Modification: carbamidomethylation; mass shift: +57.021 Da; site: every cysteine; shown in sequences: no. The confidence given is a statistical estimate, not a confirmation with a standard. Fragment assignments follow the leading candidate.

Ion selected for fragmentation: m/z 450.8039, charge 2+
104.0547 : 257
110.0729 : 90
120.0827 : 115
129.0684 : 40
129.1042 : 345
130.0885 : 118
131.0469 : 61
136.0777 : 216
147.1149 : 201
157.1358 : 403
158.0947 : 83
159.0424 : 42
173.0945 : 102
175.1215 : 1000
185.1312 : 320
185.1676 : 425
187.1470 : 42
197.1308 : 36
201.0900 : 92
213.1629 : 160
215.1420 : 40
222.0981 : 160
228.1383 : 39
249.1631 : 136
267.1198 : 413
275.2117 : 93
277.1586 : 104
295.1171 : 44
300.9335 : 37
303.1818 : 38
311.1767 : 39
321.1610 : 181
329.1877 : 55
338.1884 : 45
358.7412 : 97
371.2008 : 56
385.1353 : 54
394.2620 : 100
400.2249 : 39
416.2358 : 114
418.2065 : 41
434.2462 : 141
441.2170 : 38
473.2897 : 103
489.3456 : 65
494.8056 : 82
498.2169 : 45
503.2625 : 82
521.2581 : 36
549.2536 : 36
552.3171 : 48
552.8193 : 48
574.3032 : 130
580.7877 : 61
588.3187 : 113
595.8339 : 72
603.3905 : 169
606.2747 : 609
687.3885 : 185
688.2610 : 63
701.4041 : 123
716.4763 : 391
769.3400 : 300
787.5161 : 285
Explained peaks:
mz,ion
147.1149,y1 +K
275.2117,y2 +K
489.3456,y4 +TI
603.3905,y5 +N
716.4763,y6 +L
358.7412,y6^2
787.5161,y7 +A
394.2620,y7^2
185.1312,b2 +LA
129.1042,y1-H2O
130.0885,y1-NH3
157.1358,a2
311.1767,internal-LNT-H2O
329.1877,internal-LNT
400.2249,internal-ALNT
First choice: LALNTIKK (very high, 99%)
Mods: none | Molecular formula: C41H77N11O11 | Precursor error: +14.2 ppm | Explained intensity: 29% | Bond coverage: 6 of 7 | Measured neutral mass: 899.593 Da | Order taken from the database: T5-I6

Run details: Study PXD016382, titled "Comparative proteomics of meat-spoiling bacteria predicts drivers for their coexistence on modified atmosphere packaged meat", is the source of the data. The sample: material: bacterial cells; medium: meat simulation medium; time: exponential growth phase. Cleavage enzyme: trypsin. Mass spectrometer: Q Exactive HF-X. Fragmentation method: HCD.